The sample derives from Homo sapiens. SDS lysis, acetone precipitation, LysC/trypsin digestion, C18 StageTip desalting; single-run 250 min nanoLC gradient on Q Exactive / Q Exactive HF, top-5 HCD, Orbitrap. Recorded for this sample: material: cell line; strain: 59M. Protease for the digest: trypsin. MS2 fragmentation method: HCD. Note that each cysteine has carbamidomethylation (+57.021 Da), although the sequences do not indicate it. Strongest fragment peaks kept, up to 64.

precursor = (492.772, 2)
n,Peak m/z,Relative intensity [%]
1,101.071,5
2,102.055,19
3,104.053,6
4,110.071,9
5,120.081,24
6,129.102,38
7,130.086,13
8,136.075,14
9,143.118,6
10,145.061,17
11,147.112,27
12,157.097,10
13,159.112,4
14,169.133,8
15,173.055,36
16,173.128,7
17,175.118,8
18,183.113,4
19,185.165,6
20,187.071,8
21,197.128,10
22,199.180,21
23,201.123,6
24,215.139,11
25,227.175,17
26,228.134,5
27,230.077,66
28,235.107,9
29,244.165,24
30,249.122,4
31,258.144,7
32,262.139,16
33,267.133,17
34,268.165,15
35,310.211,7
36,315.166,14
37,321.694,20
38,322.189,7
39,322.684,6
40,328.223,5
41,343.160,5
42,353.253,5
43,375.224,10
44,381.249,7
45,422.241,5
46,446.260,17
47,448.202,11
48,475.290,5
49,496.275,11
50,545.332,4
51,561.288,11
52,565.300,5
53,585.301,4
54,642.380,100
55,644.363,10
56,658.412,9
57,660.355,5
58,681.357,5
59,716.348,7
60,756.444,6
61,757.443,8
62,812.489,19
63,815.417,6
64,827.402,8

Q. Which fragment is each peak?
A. y1 147.11, y2 262.14, y3 375.22, y4 446.26, y5 545.33, y6 642.38, y6++ 321.69, y8 812.49, b1 173.06, b2 230.08, b3 343.16, y1-H2O 129.10, y1-NH3 130.09, a1 145.06, a3 315.17, int PV-CO 169.13, int PV 197.13, int GLP 268.17, int LPV 310.21, int LPVA 381.25, int PVALD 496.28, imm. E 102.06

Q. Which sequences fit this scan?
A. (carb)-EGLPVALDK, 99%

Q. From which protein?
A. RNA transcription, translation and transport factor protein (RTRAF, Q9Y224), residues 177 to 185.